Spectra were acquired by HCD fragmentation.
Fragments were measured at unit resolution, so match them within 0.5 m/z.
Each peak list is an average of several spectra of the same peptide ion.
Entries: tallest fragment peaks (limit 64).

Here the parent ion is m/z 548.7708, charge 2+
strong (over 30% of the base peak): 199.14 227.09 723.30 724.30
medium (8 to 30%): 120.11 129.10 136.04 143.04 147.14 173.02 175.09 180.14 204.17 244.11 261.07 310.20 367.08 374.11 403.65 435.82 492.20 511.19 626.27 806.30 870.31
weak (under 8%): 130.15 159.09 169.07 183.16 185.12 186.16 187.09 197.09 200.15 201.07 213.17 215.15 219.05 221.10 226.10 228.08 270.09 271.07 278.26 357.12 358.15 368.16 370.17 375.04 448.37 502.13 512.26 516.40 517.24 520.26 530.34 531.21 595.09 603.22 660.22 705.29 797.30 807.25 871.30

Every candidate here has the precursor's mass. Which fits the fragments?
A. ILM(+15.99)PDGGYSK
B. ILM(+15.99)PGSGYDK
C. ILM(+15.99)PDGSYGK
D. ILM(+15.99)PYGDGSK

Final answer: C, ILM(+15.99)PDGSYGK.

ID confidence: very high, 99%
Fragment ions:
129.10 y1-H2O+
136.04 Imm-Y
147.14 y1+
186.16 y2-H2O+
199.14 a2+
204.17 y2+
227.09 b2+
367.08 y3+
374.11 b3+
435.82 y8++
492.20 y9++
511.19 y5+
512.26 y5+ isotope
626.27 y6+
705.29 y7-H2O+
723.30 y7+
724.30 y7+ isotope
870.31 y8+
871.30 y8+ isotope